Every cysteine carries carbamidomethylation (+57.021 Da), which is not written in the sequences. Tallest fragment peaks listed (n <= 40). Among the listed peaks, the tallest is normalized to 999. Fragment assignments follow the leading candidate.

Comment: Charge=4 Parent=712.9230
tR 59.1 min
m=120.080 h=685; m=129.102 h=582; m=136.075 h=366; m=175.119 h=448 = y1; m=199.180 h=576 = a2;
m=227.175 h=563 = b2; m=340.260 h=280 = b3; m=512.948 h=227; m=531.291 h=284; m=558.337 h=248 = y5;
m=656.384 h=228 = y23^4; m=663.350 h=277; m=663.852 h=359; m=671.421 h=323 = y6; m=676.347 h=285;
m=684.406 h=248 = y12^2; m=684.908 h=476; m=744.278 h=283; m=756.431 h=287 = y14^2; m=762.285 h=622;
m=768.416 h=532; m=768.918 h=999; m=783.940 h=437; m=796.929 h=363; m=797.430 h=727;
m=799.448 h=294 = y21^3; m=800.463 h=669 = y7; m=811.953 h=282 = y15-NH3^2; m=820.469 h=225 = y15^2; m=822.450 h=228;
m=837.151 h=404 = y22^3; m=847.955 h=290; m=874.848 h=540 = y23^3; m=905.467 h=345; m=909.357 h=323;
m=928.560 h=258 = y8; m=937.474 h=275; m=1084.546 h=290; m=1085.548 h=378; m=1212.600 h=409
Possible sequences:
1. LLLLKNLLCKQGSPLTQKELAQLAR 0.90
Mods: only the fixed ones; Protein: Spastin (SPAST, Q9UBP0); Position in protein: 515-539; Organism: Homo sapiens

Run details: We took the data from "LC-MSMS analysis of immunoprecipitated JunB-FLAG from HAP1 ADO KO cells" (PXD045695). The material is from Homo sapiens. Conditions of this sample: strain: HAP1; material: cells; genotype: ADO knockout, transfected with JUNB-FLAG plasmid; health: chronic myelogenous leukemia derived cell line; treatment: non-targeting control siRNA; dose: 25 nM siRNA; medium: IMDM; extract: JUNB-FLAG immunoprecipitation (Flag-Trap), Arg-C digest. MS2 spectra: HCD, acquired on Orbitrap Eclipse.